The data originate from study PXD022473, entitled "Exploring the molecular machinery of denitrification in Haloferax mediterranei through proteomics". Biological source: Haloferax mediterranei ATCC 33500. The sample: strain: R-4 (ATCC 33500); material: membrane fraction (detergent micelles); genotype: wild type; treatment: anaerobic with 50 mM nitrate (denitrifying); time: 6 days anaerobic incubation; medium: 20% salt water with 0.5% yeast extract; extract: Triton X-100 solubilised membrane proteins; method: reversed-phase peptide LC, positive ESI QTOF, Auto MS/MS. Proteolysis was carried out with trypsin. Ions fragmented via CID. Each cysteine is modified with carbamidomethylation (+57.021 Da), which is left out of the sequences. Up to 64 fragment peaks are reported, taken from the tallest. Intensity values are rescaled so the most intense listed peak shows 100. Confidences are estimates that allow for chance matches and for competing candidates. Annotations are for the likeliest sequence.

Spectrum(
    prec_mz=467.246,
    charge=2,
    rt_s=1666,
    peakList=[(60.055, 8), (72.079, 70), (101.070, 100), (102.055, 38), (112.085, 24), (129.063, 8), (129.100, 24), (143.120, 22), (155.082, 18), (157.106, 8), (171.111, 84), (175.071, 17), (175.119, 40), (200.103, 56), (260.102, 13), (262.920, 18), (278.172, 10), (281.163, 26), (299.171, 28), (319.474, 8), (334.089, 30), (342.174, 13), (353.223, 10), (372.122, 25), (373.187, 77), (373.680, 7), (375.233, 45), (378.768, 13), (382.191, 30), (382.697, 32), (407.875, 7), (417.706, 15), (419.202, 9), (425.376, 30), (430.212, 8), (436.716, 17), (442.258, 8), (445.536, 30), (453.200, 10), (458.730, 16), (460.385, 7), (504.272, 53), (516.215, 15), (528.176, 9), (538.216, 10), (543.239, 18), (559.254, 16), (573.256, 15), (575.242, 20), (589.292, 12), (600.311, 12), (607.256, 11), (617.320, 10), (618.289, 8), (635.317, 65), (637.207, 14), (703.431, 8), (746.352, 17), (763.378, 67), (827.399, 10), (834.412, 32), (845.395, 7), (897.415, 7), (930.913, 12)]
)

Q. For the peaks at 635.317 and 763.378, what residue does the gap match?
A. The match is glutamine (Q): gap 128.061, residue mass 128.059.

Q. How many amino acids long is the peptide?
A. Its length is 8 residues.

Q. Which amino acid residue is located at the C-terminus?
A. Arginine, R.

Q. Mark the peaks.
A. 72.079 immonium V, 101.070 immonium Q, 102.055 immonium E, 143.120 a2, 171.111 b2, 175.119 y1, 200.103 internal-AQ, 281.163 b3-H2O, 299.171 b3, 373.187 y6-H2O^2, 373.680 y6-NH3^2, 375.233 y3, 382.191 y6^2, 417.706 y7^2, 430.212 b4, 458.730 prec-NH3^2, 504.272 y4, 559.254 b5, 618.289 y5-NH3, 635.317 y5, 746.352 y6-NH3, 763.378 y6, 834.412 y7

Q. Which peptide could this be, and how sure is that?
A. VAQMESLR (confidence 99%)

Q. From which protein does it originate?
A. Thioredoxin (trxA, I3R404), residues 93 to 100.